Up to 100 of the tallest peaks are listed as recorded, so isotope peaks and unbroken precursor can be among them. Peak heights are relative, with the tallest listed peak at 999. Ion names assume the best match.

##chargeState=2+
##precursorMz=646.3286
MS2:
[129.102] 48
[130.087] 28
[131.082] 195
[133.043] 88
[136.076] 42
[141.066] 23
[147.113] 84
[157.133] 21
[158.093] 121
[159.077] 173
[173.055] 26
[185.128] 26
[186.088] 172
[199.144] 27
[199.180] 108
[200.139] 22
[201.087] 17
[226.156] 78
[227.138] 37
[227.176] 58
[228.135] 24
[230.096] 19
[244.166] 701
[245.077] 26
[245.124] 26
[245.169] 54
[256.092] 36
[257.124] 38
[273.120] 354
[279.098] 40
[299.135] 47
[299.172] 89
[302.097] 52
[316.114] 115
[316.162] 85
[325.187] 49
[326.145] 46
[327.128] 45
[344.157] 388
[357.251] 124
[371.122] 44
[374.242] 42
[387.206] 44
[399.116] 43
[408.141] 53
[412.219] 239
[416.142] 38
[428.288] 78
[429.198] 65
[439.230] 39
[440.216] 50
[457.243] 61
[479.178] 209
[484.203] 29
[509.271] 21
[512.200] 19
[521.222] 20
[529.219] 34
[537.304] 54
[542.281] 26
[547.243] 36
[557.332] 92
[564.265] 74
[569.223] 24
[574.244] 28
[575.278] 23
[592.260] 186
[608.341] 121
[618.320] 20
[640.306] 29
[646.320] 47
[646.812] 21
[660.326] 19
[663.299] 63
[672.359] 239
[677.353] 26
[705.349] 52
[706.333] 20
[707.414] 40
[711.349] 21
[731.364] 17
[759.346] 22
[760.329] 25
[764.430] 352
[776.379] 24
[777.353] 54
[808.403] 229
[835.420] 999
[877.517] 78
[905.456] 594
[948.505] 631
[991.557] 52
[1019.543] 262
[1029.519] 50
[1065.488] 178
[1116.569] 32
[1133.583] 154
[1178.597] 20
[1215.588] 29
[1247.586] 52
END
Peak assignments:
| m/z | ion |
|---|---|
| 147.113 | y1+ +K |
| 244.166 | y2+ +P |
| 357.251 | y3+ +L |
| 428.288 | y4+ +A |
| 557.332 | y5+ +E |
| 672.359 | y6+ +D |
| 835.420 | y7+ +Y |
| 948.505 | y8+ +L |
| 1019.543 | y9+ +A |
| 1133.583 | y10+ +N |
| 159.077 | b2+ +SA |
| 273.120 | b3+ +N |
| 344.157 | b4+ +A |
| 457.243 | b5+ +L |
| 129.102 | y1-H2O+ |
| 130.087 | y1-NH3+ |
| 226.156 | y2-H2O+ |
| 227.138 | y2-NH3+ |
| 1116.569 | y10-NH3+ |
| 141.066 | b2-H2O+ |
| 256.092 | b3-NH3+ |
| 326.145 | b4-H2O+ |
| 327.128 | b4-NH3+ |
| 439.230 | b5-H2O+ |
| 440.216 | b5-NH3+ |
| 131.082 | a2+ |
| 245.124 | a3+ |
| 316.162 | a4+ |
| 157.133 | AL-CO internal |
| 158.093 | AN-CO internal |
| 185.128 | AL internal |
| 186.088 | AN internal |
| 201.087 | EA internal |
| 245.077 | DE internal |
| 257.124 | ANA internal |
| 279.098 | YD internal |
| 299.172 | NAL internal |
| 316.114 | DEA internal |
| 408.141 | YDE internal |
| 429.198 | DEAL internal |
| 479.178 | YDEA internal |
| 521.222 | LYDE internal |
| 136.076 | imm Y |
| 245.169 | y2+ M+1 |
First choice: SANALYDEALPK
Est. probability: 0.99
Mods: none
Molecular formula: C57H90N14O20
Precursor error: -2.3 ppm
Explained intensity: 62%
Bonds covered: 10 of 11
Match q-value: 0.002
Precursor neutral mass: 1290.643 Da
Order taken from the database: S1-A2

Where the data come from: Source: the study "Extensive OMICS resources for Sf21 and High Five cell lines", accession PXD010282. The study covers Spodoptera frugiperda and Trichoplusia ni. Sample details: strain: High Five; material: cells; extract: tryptic peptides, high pH reversed-phase prefractionated; method: MaxQuant Andromeda peak list, HCD FTMS. Proteins were digested with trypsin. Fragment peaks have been charge-reduced to 1+ wherever their charge could be determined.